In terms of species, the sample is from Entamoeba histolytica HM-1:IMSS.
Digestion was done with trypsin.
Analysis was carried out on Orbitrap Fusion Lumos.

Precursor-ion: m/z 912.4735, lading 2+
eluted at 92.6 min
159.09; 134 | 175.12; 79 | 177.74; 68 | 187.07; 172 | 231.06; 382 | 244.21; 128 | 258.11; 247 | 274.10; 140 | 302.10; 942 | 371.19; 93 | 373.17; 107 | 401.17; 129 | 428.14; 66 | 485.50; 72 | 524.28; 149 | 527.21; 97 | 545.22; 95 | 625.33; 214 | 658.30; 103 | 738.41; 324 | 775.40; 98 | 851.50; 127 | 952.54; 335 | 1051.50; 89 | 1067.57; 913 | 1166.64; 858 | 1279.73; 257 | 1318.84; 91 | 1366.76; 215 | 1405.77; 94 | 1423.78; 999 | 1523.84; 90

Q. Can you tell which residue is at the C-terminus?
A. Arginine, symbol R.

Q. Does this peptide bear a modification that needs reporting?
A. None to report.

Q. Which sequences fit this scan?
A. DDAVGSLVDTIITSYVR (prob. 99%)

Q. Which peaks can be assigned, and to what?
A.
y1: 175.12
int(DA): 187.07
b2: 231.06
a3: 274.10
b3: 302.10
a4: 373.17
b4: 401.17
y4: 524.28
b6-H2O: 527.21
b6: 545.22
y5: 625.33
b7: 658.30
y6: 738.41
y7: 851.50
y8: 952.54
y9: 1067.57
y10: 1166.64
y11: 1279.73
y12: 1366.76
y13-H2O: 1405.77
y13: 1423.78

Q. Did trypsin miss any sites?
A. No site was missed.